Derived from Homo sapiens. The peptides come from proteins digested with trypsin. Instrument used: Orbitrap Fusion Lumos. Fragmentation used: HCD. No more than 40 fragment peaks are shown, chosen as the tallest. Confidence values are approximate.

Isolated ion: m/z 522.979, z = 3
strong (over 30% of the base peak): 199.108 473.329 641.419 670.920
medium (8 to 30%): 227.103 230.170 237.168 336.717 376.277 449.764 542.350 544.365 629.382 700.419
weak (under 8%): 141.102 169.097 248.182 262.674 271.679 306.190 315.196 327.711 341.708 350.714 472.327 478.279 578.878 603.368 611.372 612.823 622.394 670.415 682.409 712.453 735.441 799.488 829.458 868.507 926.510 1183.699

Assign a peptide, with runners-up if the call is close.
PEPSK(+229.16)SAPAPK(+229.16)
P(correct): 99%

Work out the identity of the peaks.
m/z 376.277: y1
m/z 473.329: y2
m/z 237.168: y2 2+
m/z 544.365: y3
m/z 641.419: y4
m/z 712.453: y5
m/z 799.488: y6
m/z 578.878: y7 2+
m/z 622.394: y8 2+
m/z 670.920: y9 2+
m/z 735.441: y10 2+
m/z 227.103: b2
m/z 926.510: b7
m/z 199.108: a2
m/z 141.102: internal-AP-CO
m/z 169.097: internal-AP
m/z 542.350: internal-PSK(+229.16)
m/z 603.368: internal-SK(+229.16)SA
m/z 629.382: internal-PSK(+229.16)S
m/z 700.419: internal-PSK(+229.16)SA
m/z 230.170: intact tag